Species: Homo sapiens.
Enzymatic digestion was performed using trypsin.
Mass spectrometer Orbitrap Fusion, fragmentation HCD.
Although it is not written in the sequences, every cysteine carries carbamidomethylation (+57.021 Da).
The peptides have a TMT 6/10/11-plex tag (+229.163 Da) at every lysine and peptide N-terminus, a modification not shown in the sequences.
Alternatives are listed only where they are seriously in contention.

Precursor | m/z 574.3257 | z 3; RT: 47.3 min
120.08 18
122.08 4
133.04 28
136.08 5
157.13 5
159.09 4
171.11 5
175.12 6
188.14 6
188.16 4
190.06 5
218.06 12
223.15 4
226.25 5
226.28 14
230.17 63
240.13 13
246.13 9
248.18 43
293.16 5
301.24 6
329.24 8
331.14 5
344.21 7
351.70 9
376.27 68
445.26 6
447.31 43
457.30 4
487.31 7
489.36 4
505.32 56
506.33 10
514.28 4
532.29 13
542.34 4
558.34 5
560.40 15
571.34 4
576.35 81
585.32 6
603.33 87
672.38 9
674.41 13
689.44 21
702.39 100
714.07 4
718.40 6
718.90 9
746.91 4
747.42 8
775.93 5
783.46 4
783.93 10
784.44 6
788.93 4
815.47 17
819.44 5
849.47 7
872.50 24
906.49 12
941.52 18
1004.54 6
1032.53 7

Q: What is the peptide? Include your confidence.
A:
* NTSAVLGCLAEK (0.99)

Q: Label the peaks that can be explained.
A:
133.04: imm C(cam)
171.11: int(AV)
190.06: int(GC-CO)
218.06: int(GC)
230.17: cleaved tag
331.14: int(LGC)
344.21: b1+
376.27: y1+
445.26: b2+
487.31: y2-H2O+
505.32: y2+
514.28: b3-H2O+
532.29: b3+
558.34: y3-H2O+
576.35: y3+
585.32: b4-H2O+
603.33: b4+
689.44: y4+
702.39: b5+
815.47: b6+
849.47: y5+
872.50: b7+
906.49: y6+
1004.54: a8+
1032.53: b8+

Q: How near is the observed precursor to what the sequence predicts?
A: Error -2.5 ppm vs. calculated m/z 574.3271.

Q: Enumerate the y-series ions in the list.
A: y1, y2, y3, y4, y5 and y6.

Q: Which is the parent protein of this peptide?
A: RING finger and SPRY domain-containing protein 1 (RSPRY1, Q96DX4), residues 201 to 212.